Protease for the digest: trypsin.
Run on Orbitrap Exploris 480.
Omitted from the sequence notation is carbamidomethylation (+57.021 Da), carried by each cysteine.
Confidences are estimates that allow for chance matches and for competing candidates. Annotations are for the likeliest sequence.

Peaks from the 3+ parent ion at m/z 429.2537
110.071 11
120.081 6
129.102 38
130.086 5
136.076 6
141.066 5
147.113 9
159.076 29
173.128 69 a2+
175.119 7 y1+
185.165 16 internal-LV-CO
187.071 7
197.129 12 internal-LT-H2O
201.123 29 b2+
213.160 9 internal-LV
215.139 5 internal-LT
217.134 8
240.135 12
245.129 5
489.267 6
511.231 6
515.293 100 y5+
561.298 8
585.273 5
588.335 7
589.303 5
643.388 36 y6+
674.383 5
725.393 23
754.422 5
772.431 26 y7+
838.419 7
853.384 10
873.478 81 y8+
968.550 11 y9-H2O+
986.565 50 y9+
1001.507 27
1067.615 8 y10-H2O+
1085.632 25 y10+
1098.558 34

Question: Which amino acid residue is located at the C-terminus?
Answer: Arginine [R].

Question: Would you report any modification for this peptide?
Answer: No modifications to list.

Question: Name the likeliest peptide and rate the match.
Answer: SLVLTEKPSVGR
Probability: 99%
Competing matches: nothing close

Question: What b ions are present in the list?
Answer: b2.

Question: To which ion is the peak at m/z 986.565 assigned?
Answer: The ion at m/z 986.565 is y9+, corresponding to the last 9 residues (LTEKPSVGR), charge 1+.

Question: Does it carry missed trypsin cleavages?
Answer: Zero missed sites.

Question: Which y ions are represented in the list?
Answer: y1, y5, y6, y7, y8, y9 and y10.